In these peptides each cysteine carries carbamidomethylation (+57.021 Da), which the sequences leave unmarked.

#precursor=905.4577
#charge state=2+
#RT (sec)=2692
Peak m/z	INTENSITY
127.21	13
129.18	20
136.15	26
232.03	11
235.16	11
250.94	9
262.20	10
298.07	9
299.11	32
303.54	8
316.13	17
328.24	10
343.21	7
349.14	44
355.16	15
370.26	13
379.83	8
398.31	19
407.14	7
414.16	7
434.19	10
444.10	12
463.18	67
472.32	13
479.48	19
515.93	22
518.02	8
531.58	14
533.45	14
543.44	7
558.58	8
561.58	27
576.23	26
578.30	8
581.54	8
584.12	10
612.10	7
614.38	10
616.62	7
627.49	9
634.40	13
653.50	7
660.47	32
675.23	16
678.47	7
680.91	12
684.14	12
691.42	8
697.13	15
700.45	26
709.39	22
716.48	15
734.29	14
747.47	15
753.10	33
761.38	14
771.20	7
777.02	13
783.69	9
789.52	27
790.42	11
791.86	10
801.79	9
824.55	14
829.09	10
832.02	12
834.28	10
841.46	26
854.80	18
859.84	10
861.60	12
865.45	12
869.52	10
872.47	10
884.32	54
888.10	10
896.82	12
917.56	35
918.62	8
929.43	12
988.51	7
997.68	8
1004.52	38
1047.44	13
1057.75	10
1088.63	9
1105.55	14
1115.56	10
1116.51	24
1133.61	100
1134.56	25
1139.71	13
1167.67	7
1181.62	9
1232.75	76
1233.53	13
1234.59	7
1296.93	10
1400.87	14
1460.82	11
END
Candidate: no reliable match

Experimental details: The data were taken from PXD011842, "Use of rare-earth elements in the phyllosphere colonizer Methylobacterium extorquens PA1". Biological source: Methylorubrum extorquens PA1. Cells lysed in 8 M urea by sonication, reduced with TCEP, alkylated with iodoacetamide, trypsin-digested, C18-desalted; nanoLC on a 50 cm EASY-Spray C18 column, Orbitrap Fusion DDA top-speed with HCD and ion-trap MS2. The sample: strain: PA1; material: bacterial cells. enzyme=trypsin. Mass spectrometer Orbitrap Fusion, fragmentation HCD. Fragments were measured at unit resolution, so match them within 0.5 m/z.